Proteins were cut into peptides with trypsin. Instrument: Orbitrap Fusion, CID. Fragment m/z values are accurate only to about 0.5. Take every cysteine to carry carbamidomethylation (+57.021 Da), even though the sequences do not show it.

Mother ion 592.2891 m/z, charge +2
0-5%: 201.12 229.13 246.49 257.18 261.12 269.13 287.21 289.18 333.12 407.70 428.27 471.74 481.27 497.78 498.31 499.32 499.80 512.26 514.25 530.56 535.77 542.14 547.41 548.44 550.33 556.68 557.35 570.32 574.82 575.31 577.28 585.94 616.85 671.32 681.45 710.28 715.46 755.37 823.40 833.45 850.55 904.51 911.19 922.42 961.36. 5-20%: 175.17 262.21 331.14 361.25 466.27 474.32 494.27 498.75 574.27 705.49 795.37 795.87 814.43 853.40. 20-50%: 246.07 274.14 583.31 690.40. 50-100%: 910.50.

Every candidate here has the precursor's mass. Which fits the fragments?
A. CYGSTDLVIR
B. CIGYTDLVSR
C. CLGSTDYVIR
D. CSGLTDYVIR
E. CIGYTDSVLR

CIGYTDLVSR, option B. Matched b and y ion counts: 2 for A, 14 for B, 8 for C, 4 for D and 10 for E.

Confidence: 0.99
Ions assigned: 175.17 y1, 246.07 a2, 262.21 y2, 274.14 b2, 331.14 b3, 361.25 y3, 466.27 a4, 474.32 y4, 494.27 b4, 577.28 b5-H2O, 583.31 precursor-H2O++, 690.40 y6, 710.28 b6, 795.37 a7, 823.40 b7, 853.40 y7, 910.50 y8, 922.42 b8